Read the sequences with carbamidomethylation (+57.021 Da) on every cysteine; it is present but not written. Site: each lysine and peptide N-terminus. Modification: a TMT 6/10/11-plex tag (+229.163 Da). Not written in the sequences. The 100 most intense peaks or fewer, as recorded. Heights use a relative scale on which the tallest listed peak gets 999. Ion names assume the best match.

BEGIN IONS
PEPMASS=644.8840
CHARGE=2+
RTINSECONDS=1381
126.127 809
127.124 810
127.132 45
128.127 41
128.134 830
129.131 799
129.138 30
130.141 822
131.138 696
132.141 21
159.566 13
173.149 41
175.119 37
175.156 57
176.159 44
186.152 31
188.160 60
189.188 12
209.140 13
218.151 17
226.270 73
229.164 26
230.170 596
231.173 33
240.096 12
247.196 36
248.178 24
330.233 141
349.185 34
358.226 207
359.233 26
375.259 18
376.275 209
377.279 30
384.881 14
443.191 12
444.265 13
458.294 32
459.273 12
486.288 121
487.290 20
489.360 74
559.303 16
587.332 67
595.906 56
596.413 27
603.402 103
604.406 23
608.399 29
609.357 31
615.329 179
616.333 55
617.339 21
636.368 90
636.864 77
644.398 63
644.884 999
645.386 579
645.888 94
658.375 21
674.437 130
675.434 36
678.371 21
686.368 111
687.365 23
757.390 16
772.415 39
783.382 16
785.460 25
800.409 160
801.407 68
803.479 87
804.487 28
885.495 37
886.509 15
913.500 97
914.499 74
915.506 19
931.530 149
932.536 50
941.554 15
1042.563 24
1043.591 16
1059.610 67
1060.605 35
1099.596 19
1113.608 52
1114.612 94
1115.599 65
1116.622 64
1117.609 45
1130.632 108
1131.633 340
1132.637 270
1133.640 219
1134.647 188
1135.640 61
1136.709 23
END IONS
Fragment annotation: reporter ion = 126.127, reporter ion = 127.124, reporter ion = 127.132, reporter ion = 128.127, reporter ion = 128.134, reporter ion = 129.131, reporter ion = 129.138, reporter ion = 130.141, reporter ion = 131.138, reporter ion+i = 132.141, whole tag = 230.170, whole tag+i = 231.173, a1 = 330.233, b1 = 358.226, b1+i = 359.233, y1 = 376.275, y1+i = 377.279, int(QEAN) = 443.191, a2 = 458.294, b2 = 486.288, b2+i = 487.290, y2 = 489.360, a3 = 587.332, y3 = 603.402, y3+i = 604.406, b3 = 615.329, b3+i = 616.333, b3+2i = 617.339, precursor-NH3²⁺ = 636.368, precursor-NH3²⁺+i = 636.864, precursor²⁺ = 644.884, precursor²⁺+i = 645.386, precursor²⁺+2i = 645.888, a4 = 658.375, y4 = 674.437, y4+i = 675.434, b4 = 686.368, a5 = 772.415, b5-NH3 = 783.382, b5 = 800.409, b5+i = 801.407, y5 = 803.479, y5+i = 804.487, a6 = 885.495, b6 = 913.500, b6+i = 914.499, b6+2i = 915.506, y6 = 931.530, y6+i = 932.536
Best candidate: QQEANLK
Estimated confidence: 0.99
Competing matches: none found
PTMs: only the fixed ones
Elemental formula: C50[13C]8H99N13[15N]2O17
Bond coverage: 6 of 6
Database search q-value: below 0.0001
Species: Homo sapiens
Measured neutral mass: 1287.753 Da

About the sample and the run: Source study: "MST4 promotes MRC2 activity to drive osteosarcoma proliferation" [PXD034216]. The sample was taken from Homo sapiens. Recorded for this sample: strain: SaOS-2; material: osteosarcoma cells; tmt mix: MST4 overexpression and empty vector control, three replicates each. The proteins were cleaved with trypsin. Peptides were fragmented with HCD and the spectra were recorded on Orbitrap Fusion.